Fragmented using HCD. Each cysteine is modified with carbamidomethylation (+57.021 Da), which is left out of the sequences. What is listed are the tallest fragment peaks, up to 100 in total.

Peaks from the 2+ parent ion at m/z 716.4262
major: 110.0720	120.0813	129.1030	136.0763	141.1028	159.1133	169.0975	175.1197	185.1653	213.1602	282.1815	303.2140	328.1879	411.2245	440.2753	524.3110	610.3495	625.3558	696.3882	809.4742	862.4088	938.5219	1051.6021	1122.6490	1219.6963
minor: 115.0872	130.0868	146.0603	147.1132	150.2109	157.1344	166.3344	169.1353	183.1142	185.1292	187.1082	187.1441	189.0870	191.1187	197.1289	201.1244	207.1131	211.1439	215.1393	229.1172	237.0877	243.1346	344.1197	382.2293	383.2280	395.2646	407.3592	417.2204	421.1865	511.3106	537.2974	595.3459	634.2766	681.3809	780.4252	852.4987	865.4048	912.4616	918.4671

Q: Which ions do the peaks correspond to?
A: y1 = 147.1132 | y2 = 303.2140 | y3 = 440.2753 | y4 = 511.3106 | y5 = 625.3558 | y6 = 696.3882 | y7 = 809.4742 | y8 = 938.5219 | y9 = 1051.6021 | y10 = 1122.6490 | y11 = 1219.6963 | y11++ = 610.3495 | b2 = 213.1602 | y1-H2O = 129.1030 | y1-NH3 = 130.0868 | a2 = 185.1653 | int PA-CO = 141.1028 | int AL-CO = 157.1344 | int PA = 169.0975 | int VP-CO = 169.1353 | int AL = 185.1292 | int VP = 197.1289 | int LE-CO = 215.1393 | int LE = 243.1346 | int PAL = 282.1815 | int PALE = 411.2245 | int PALEI = 524.3110 | int PALEIA = 595.3459 | H immonium = 110.0720

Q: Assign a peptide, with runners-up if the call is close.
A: IVPALEIANAHRK (almost certain)